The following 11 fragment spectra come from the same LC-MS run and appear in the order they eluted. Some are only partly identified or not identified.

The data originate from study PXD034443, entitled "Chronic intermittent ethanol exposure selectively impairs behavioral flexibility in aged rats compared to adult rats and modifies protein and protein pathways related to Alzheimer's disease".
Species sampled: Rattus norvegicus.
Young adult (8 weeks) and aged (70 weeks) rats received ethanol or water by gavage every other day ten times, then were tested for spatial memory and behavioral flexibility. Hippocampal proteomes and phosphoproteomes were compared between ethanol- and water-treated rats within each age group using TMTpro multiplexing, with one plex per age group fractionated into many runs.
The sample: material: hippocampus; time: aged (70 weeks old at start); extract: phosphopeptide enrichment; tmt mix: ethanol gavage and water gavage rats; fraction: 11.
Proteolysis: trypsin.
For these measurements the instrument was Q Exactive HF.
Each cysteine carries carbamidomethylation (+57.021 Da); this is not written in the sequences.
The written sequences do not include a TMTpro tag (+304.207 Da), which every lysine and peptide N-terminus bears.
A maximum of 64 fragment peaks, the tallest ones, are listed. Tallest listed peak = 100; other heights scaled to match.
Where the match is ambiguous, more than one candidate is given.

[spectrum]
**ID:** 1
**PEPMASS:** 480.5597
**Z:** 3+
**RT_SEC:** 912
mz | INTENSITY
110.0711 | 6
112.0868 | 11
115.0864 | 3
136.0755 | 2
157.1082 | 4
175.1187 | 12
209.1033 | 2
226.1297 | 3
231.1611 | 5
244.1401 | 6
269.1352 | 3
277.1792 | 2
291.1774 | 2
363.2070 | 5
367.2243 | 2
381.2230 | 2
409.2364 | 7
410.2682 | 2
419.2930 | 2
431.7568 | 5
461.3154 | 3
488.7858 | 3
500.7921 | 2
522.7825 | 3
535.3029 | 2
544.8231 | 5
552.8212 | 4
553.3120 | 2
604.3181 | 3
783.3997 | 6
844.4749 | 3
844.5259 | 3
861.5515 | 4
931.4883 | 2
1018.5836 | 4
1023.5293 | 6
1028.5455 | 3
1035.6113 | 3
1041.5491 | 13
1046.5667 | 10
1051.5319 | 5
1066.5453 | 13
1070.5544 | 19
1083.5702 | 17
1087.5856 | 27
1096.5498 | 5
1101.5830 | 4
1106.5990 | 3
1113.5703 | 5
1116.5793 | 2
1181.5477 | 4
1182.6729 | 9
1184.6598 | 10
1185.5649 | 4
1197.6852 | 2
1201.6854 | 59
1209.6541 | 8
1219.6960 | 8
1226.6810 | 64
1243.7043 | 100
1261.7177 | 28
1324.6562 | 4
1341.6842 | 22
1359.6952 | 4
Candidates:
  RHYT[Phospho]RS[Phospho]R (90%)
Modifications: phosphorylation on T4 and phosphorylation on S6 | Matched intensity: 10%
Identified fragments:
imm(H) 110.07
imm(R-NH3) 112.09
imm(Y) 136.08
y1-H2O+ 157.11
y1+ 175.12
b1++ 231.16
y2-H3PO4+ 244.14
b2-NH3++ 291.18
b3++ 381.22
b1+ 461.32
b5-H3PO4++ 500.79
b4-H3PO4+ 844.47

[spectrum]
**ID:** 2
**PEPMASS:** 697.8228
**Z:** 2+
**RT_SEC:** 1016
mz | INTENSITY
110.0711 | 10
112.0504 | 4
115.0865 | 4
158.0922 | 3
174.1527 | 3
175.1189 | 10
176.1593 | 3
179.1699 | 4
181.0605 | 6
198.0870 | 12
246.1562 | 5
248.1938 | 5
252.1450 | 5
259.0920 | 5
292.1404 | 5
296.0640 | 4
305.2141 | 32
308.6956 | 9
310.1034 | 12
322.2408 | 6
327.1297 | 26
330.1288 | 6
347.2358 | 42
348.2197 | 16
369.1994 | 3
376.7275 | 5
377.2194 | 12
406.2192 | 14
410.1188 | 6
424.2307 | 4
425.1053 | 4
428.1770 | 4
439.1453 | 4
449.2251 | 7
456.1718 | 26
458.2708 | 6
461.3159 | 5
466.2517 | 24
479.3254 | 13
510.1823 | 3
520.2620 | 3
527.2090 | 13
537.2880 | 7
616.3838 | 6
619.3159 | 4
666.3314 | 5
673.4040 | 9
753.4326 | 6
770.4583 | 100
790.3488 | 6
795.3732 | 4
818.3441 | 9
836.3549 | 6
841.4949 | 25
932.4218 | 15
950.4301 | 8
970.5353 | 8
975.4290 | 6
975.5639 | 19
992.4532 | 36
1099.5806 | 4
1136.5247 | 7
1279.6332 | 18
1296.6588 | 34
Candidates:
  S[Phospho]QEEAPGHR (90%)
Modifications: phosphorylation on S1 | Matched intensity: 15%
Identified fragments:
imm(H) 110.07
y1-NH3+ 158.09
y1+ 175.12
tag ion 305.21
y3+ 369.20
y4-NH3+ 449.23
y4+ 466.25
y5-NH3+ 520.26
y5+ 537.29
y6+ 666.33
y7+ 795.37

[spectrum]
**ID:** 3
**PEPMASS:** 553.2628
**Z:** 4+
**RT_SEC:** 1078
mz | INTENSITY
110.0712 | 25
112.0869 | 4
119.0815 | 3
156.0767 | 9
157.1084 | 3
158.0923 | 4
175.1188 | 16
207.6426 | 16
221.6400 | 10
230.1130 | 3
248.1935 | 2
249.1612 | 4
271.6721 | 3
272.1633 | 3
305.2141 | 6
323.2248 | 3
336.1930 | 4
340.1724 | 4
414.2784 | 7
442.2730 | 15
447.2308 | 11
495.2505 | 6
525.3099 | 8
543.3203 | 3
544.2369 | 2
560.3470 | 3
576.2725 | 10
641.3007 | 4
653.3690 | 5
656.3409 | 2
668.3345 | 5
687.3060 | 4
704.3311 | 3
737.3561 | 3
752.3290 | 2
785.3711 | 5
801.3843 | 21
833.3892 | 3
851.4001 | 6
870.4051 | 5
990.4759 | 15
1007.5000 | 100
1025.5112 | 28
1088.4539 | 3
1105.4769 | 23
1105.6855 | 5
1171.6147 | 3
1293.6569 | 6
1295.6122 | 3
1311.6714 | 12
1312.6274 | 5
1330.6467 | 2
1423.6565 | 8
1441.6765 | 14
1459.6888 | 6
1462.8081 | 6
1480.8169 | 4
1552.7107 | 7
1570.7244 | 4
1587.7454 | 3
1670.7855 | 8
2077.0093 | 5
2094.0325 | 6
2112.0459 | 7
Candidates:
  HTQENTRAS[Phospho]PQEGTNR (98%)
Modifications: phosphorylation on S9 | Matched intensity: 41%
Identified fragments:
imm(H) 110.07
imm(R-NH3) 112.09
y1-H2O+ 157.11
y1-NH3+ 158.09
y1+ 175.12
b1++ 221.64
b2++ 272.16
tag ion 305.21
b3++ 336.19
a1+ 414.28
b1+ 442.27
y4+ 447.23
b2-H2O+ 525.31
b2+ 543.32
y5+ 576.27
b14+++ 641.30
b3-H2O+ 653.37
b9-H3PO4++ 656.34
y6-NH3+ 687.31
y6+ 704.33
y14-H3PO4++ 785.37
y7+ 801.38
y8-H3PO4+ 870.41
b7+ 1171.61
b9-H3PO4+ 1311.67
y12-H3PO4+ 1312.63
y13-H3PO4+ 1441.68
y15-H3PO4+ 1670.79

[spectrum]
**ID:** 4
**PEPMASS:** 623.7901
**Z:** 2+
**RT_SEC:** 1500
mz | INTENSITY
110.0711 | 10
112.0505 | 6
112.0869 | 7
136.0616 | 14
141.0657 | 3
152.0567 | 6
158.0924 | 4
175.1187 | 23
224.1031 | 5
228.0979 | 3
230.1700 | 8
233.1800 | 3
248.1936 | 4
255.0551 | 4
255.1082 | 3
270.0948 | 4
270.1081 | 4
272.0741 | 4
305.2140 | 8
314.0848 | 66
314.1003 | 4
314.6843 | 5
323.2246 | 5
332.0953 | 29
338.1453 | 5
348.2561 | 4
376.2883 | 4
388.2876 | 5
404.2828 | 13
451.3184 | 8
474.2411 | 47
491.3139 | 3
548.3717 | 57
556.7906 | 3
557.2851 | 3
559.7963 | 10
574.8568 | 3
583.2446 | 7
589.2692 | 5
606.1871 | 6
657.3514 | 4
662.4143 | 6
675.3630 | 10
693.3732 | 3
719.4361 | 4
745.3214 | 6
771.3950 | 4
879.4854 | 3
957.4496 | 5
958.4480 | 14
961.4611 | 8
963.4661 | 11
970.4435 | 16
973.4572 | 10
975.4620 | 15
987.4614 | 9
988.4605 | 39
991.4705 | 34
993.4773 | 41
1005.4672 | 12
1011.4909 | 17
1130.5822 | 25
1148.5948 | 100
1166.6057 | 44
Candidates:
  VSS[Phospho]DNGQR (90%)
Modifications: phosphorylation on S3 | Matched intensity: 15%
Identified fragments:
imm(R-NH3) 112.09
y1-NH3+ 158.09
y1+ 175.12
tag ion 305.21
a1+ 376.29
b1+ 404.28
y4+ 474.24
b2+ 491.31
y5+ 589.27
b4-H3PO4+ 675.36
y7-H3PO4+ 745.32

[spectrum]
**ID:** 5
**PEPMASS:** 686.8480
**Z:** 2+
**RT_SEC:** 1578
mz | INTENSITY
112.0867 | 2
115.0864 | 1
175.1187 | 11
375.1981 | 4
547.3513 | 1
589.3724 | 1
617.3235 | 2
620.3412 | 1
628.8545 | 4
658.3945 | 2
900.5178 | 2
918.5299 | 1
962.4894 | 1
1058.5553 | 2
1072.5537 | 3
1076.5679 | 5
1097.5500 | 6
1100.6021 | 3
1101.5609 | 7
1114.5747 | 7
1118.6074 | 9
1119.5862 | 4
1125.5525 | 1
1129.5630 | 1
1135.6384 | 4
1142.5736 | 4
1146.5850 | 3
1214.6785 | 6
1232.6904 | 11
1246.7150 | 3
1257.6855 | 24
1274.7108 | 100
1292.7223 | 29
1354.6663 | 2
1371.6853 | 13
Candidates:
  QRS[Phospho]IEAER (90%)
Modifications: phosphorylation on S3 | Matched intensity: 10%
Identified fragments:
imm(R-NH3) 112.09
y1+ 175.12
y3+ 375.20
b2+ 589.37
y5+ 617.32
b3-H3PO4+ 658.39
b5-H3PO4+ 900.52
b7-H3PO4+ 1100.60

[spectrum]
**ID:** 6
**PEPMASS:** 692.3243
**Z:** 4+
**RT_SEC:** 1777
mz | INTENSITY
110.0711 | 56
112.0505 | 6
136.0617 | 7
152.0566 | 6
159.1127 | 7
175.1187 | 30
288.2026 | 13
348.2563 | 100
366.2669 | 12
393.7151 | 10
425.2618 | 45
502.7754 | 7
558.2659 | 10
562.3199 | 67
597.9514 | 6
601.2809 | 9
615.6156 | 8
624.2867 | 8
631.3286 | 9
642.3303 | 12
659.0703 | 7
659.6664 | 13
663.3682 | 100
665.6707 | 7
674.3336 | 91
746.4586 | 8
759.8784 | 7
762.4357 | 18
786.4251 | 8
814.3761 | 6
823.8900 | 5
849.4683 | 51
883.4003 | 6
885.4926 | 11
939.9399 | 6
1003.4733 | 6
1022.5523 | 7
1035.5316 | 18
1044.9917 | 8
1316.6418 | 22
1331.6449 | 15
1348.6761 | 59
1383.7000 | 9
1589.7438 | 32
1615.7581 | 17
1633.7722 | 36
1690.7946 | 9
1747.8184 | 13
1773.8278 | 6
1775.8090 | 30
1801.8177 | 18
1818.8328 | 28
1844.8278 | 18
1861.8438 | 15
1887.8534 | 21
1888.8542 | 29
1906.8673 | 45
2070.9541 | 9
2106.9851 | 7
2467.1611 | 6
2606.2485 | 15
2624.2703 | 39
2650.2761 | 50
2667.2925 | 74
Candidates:
  ERREEQTDTS[Phospho]DGESVTHHIR (85%)
  ERREEQTDT[Phospho]SDGESVTHHIR (10%)
Modifications: phosphorylation on S10 | Matched intensity: 42%
Identified fragments for the leading candidate:
imm(H) 110.07
y1+ 175.12
y2+ 288.20
y3+ 425.26
b5++ 502.78
y4+ 562.32
y5+ 663.37
b3+ 746.46
b10-H3PO4++ 759.88
y6+ 762.44
y7+ 849.47
b15-H3PO4++ 1003.47
y9+ 1035.53
b8-NH3+ 1331.64
b8+ 1348.68
b11-H3PO4+ 1633.77
b12-H3PO4+ 1690.79
b14-H3PO4+ 1906.87
b16-H3PO4+ 2106.99

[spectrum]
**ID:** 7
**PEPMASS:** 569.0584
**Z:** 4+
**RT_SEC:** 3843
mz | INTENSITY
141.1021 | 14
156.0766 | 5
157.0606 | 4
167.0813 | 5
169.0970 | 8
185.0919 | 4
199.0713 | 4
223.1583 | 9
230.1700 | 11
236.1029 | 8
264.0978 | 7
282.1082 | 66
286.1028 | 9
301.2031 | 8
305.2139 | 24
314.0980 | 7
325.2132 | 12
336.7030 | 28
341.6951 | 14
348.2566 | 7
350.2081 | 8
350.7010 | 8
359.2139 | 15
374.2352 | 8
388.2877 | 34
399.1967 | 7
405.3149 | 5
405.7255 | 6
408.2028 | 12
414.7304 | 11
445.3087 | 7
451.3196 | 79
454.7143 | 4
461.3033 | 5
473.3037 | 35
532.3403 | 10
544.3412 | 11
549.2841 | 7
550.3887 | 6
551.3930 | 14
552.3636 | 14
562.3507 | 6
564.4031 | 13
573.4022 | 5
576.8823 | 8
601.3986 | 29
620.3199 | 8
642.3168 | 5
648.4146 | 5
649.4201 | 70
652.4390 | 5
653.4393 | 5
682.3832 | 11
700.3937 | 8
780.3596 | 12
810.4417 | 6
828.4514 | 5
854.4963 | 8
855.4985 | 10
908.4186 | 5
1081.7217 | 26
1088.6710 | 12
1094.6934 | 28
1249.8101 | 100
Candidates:
  S[Phospho]VAS[Phospho]SQPAKPTK (50%)
  S[Phospho]VASS[Phospho]QPAKPTK (45%)
Identified fragments for the leading candidate:
tag ion 305.21
y3++ 325.21
y1+ 451.32
b2-H3PO4+ 473.30
b3-H3PO4+ 544.34
y2+ 552.36
y5++ 576.88
internal PAK 601.40
b3+ 642.32
y3+ 649.42
y4+ 1081.72
y6+ 1249.81

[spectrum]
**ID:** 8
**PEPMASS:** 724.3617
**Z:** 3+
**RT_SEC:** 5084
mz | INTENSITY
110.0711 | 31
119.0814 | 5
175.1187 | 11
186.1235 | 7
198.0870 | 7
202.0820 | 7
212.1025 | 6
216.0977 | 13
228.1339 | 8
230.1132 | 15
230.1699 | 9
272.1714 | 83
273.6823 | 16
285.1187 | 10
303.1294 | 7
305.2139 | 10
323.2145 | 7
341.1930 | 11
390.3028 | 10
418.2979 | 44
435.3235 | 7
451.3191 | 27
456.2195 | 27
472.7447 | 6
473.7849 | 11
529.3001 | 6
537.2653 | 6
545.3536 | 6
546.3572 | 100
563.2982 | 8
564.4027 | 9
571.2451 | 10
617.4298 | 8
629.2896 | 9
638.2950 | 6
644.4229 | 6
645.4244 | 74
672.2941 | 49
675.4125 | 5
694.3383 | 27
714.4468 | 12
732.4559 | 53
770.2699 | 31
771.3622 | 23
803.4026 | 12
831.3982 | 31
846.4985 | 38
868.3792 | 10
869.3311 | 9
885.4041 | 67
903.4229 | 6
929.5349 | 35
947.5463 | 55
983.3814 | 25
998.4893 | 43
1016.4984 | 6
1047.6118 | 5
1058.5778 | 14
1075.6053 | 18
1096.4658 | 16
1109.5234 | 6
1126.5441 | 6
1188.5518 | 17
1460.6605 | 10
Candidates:
  IQVSNTQINVTDDS[Phospho]PR (99%)
Modifications: phosphorylation on S14 | Matched intensity: 76%
Identified fragments:
y1+ 175.12
internal NT-H2O 198.09
internal SN 202.08
internal TQ-H2O 212.10
internal NT 216.10
internal QV 228.13
internal TQ 230.11
y2+ 272.17
internal SNT-H2O 285.12
internal SNT 303.13
tag ion 305.21
y3-H3PO4+ 341.19
a1+ 390.30
b1+ 418.30
y4-H3PO4+ 456.22
b2+ 546.36
y5-H3PO4+ 571.25
a3+ 617.43
b3+ 645.42
y6-H3PO4+ 672.29
b4-H2O+ 714.45
b4+ 732.46
y6+ 770.27
y7-H3PO4+ 771.36
b5+ 846.50
y15-H2O++ 868.38
y7+ 869.33
y8-H3PO4+ 885.40
b6-H2O+ 929.53
b6+ 947.55
y8+ 983.38
y9-H3PO4+ 998.49
a7+ 1047.61
b7-NH3+ 1058.58
b7+ 1075.61
y9+ 1096.47
y10-H3PO4+ 1126.54

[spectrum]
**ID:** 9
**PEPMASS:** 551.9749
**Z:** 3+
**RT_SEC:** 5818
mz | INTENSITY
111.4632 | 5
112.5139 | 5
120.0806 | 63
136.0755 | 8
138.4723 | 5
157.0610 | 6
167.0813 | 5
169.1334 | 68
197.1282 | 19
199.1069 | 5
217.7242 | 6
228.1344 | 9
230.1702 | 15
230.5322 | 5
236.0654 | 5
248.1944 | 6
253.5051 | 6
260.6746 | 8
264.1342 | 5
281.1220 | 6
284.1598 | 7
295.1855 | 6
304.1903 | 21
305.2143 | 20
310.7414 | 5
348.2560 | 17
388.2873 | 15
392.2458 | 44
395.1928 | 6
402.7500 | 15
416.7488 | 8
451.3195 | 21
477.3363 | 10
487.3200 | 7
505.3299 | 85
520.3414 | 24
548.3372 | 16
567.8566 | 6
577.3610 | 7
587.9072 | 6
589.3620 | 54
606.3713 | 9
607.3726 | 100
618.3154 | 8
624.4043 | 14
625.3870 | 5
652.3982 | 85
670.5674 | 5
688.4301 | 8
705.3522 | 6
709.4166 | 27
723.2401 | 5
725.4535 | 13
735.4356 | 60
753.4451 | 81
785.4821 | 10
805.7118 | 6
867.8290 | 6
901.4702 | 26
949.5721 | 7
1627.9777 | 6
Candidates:
  SIFTPVSS[Phospho]K (99%)
Modifications: phosphorylation on S8 | Matched intensity: 70%
Identified fragments:
imm(F) 120.08
internal PV-CO 169.13
internal PV 197.13
internal TP 199.11
y2-H3PO4++ 260.67
internal PVS 284.16
y3-H3PO4++ 304.19
tag ion 305.21
b1+ 392.25
y1+ 451.32
a2+ 477.34
b2-H2O+ 487.32
b2+ 505.33
y2-H3PO4+ 520.34
y3-H3PO4+ 607.37
y2+ 618.32
a3+ 624.40
b3+ 652.40
y3+ 705.35
a4+ 725.45
b4-H2O+ 735.44
b4+ 753.45
y5+ 901.47
b6+ 949.57

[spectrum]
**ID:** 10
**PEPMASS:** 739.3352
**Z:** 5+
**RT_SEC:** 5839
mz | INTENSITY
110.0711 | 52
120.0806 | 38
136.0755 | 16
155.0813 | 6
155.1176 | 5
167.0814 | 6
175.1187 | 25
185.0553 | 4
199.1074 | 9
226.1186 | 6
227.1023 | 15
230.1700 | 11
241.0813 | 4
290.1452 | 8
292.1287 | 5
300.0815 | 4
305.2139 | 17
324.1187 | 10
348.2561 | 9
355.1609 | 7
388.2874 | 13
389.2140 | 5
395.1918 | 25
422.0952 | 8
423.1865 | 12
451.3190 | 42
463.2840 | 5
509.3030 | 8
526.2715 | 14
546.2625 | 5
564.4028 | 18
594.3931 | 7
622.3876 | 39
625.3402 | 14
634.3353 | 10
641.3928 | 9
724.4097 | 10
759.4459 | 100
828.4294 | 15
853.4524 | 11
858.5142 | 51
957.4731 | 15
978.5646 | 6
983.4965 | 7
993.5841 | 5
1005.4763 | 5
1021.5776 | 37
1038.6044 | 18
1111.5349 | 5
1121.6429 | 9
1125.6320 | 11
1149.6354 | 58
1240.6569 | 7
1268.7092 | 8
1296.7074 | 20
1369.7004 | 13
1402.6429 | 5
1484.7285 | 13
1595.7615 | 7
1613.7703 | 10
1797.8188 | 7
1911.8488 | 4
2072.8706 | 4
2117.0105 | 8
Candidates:
  FGIHVYQFPECDS[Phospho]DEDEDFKQQDR (99%)
Modifications: phosphorylation on S13 | Matched intensity: 63%
Identified fragments:
imm(H) 110.07
imm(F) 120.08
imm(Y) 136.08
y1+ 175.12
internal PE-CO 199.11
internal PE 227.10
y2+ 290.15
internal YQ 292.13
tag ion 305.21
b2+ 509.30
y4+ 546.26
a3+ 594.39
b3+ 622.39
b4+ 759.45
b5+ 858.51
y5+ 978.56
a6+ 993.58
b6+ 1021.58
a7+ 1121.64
y6+ 1125.63
b7+ 1149.64
y7+ 1240.66
a8+ 1268.71
b8+ 1296.71
y8+ 1369.70
y9+ 1484.73
y10-H2O+ 1595.76
y10+ 1613.77
y12-H3PO4+ 1797.82
y14-H3PO4+ 2072.87

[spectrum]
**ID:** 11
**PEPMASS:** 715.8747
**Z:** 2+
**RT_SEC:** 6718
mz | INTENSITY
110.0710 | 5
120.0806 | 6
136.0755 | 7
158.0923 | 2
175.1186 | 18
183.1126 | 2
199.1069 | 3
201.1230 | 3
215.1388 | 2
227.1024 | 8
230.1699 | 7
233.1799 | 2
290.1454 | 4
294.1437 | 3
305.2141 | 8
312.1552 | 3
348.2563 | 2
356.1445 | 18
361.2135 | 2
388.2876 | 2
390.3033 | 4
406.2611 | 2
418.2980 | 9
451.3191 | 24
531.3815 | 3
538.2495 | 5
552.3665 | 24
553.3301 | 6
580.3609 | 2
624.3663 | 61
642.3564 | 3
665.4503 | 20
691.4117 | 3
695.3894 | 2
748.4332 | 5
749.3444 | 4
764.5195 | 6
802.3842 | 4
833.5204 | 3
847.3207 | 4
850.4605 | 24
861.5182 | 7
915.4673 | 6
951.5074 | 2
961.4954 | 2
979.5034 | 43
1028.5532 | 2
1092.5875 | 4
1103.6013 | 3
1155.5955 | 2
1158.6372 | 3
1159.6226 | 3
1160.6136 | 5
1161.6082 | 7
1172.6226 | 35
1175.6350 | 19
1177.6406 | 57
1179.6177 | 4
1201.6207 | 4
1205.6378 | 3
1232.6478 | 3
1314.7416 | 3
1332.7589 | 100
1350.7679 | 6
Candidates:
  LLCGLLS[Phospho]DR (90%)
Modifications: phosphorylation on S7 | Matched intensity: 12%
Identified fragments:
y1-NH3+ 158.09
y1+ 175.12
y2+ 290.15
tag ion 305.21
a1+ 390.30
b1+ 418.30
b2+ 531.38
y6-H3PO4+ 642.36
b3+ 691.41
b4+ 748.43
y7-H3PO4+ 802.38
a5+ 833.52
b5+ 861.52
y8-H3PO4+ 915.47
Likely interfering peptide: TFAPEEISAMVLTK (3+), giving y1+ 451.32, y2+ 552.37, b2+ 553.33, b3+ 624.37, y3+ 665.45, y4+ 764.52, b5+ 850.46, b6+ 979.50, b7+ 1092.59, b8+ 1179.62